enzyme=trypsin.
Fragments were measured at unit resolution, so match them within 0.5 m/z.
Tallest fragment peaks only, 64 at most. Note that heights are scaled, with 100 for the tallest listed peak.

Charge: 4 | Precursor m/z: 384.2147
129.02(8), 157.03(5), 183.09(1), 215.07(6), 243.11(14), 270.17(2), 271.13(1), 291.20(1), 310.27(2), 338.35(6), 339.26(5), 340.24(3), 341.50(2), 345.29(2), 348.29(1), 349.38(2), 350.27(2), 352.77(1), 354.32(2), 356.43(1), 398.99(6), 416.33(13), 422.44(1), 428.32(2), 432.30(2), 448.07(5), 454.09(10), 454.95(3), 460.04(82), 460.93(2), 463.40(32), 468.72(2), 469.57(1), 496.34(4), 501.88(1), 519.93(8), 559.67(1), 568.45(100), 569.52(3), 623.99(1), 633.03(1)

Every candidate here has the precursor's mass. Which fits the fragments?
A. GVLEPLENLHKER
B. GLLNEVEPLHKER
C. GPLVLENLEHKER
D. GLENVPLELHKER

GVLEPLENLHKER, labeled A.

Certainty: secure
Peak assignments:
- a2+, 129.02
- y10-H2O+++, 416.33
- y11+++, 460.04
- y7++, 463.40
- b5+, 496.34
- y8++, 519.93
- y9++, 568.45